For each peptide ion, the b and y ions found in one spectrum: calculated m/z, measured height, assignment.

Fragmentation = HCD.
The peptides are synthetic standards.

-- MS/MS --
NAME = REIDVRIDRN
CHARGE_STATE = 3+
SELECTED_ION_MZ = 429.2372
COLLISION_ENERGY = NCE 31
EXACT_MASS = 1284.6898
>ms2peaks
(286.1510,2) b2; (289.1619,4) y2; (337.1906,1) y5 2+; (385.2194,2) b6 2+; (386.7249,100) y6 2+; (399.2350,3) b3; (404.1888,2) y3; (499.2749,3) b8 2+; (500.7803,2) y8 2+; (514.2620,83) b4
(517.2729,6) y4; (565.3016,2) y9 2+; (613.3304,1) b5

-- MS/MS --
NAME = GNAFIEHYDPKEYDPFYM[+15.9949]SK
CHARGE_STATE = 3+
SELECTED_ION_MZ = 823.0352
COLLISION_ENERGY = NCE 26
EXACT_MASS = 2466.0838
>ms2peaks
(147.1128,2) y1; (172.0717,8) b2; (234.1448,4) y2; (243.1088,12) b3; (381.1802,4) y3; (390.1772,6) b4; (394.6860,3) y6 2+; (544.2436,4) y4; (632.3038,2) b6; (662.2999,6) y10 2+
(701.3253,7) b12 2+; (710.8263,100) y11 2+; (768.3398,2) y12 2+; (769.3628,6) b7; (782.8570,3) b13 2+; (788.3647,41) y6; (840.3704,14) b14 2+; (849.8715,3) y13 2+; (903.3917,8) y7; (918.4009,8) y14 2+
(932.4261,5) b8; (982.9222,11) y15 2+; (1039.4642,11) y16 2+; (1047.4530,76) b9; (1066.4550,9) y8; (1112.9984,10) y17 2+; (1148.5170,3) y18 2+; (1195.4976,13) y9; (1420.6454,5) y11

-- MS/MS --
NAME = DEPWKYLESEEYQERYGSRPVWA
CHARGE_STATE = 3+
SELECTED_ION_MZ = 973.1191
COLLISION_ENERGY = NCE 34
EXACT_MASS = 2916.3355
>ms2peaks
(245.0768,73) b2; (276.1343,20) y2; (342.1296,52) b3; (472.2554,10) y4; (528.2089,8) b4; (546.2909,15) y9 2+; (674.8415,2) y11 2+; (715.3886,2) y6; (756.3731,20) y12 2+; (772.4100,10) y7
(819.3672,12) b6; (820.8944,18) y13 2+; (885.4157,8) y14 2+; (928.9318,38) y15 2+; (935.4734,18) y8; (993.4531,38) y16 2+; (1049.9951,62) y17 2+; (1091.5745,2) y9; (1131.5267,100) y18 2+; (1195.5742,35) y19 2+
(1288.6139,10) y20 2+; (1337.1403,2) y21 2+

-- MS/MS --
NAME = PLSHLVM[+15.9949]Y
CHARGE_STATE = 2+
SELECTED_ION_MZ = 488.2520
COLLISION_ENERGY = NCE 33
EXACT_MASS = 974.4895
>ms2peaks
(182.0812,77) y1; (211.1441,32) b2; (274.6632,53) b5 2+; (324.1974,85) b6 2+; (329.1166,88) y2; (397.7151,63) b7 2+; (435.2350,70) b4; (548.3191,100) b5; (647.3875,48) b6; (794.4229,23) b7

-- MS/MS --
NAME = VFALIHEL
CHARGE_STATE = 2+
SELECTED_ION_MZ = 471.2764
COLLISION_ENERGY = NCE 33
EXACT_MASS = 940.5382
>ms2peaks
(132.1019,36) y1; (247.1441,37) b2; (318.1812,9) b3; (398.2034,100) y3; (511.2875,18) y4; (624.3715,14) y5; (695.4086,42) y6; (842.4771,20) y7

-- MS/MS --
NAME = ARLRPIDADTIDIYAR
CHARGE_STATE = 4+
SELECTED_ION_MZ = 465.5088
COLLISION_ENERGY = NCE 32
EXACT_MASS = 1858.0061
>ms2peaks
(175.1190,12) y1; (246.1561,12) y2; (261.6554,1) y4 2+; (370.5403,2) b10 3+; (409.2194,49) y3; (411.7509,24) b7 2+; (447.2694,6) b8 2+; (497.3307,1) b4; (504.7829,100) b9 2+; (522.3035,24) y4
(555.3067,76) b10 2+; (611.8488,8) b11 2+; (637.3304,62) y5; (669.3622,51) b12 2+; (725.9042,2) b13 2+

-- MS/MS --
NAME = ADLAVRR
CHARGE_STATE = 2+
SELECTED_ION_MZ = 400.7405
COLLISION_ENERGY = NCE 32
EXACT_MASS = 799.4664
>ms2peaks
(175.1190,100) y1; (187.0713,11) b2; (300.1554,8) b3; (307.7085,86) y5 2+; (331.2201,6) y2; (365.2219,5) y6 2+; (430.2885,7) y3; (501.3256,8) y4; (614.4097,5) y5; (626.3621,4) b6

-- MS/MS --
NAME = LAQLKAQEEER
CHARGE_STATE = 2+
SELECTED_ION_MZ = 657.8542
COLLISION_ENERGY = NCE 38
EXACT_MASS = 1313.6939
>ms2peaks
(175.1190,31) y1; (185.1284,20) b2; (304.1616,12) y2; (313.1870,52) b3; (381.1748,2) y6 2+; (426.2711,2) b4; (433.2041,12) y3; (445.2223,11) y7 2+; (501.7644,6) y8 2+; (562.2467,10) y4
(565.7936,2) y9 2+; (601.3122,11) y10 2+; (690.3053,24) y5; (761.3424,100) y6; (889.4374,77) y7; (1002.5214,42) y8; (1130.5801,11) y9; (1201.6172,2) y10

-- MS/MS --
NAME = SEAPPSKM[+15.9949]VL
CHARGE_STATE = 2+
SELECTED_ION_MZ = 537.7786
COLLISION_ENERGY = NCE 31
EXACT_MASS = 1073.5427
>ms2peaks
(132.1019,7) y1; (217.0819,100) b2; (231.1703,5) y2; (288.1190,25) b3; (345.6964,8) y6 2+; (378.2057,2) y3; (385.1718,2) b4; (394.2227,91) y7 2+; (422.6971,2) b8 2+; (429.7413,3) y8 2+
(472.2313,1) b9 2+; (506.3007,4) y4; (593.3327,4) y5; (690.3855,56) y6; (697.3515,8) b7; (787.4382,79) y7; (844.3869,13) b8; (858.4753,12) y8; (943.4553,6) b9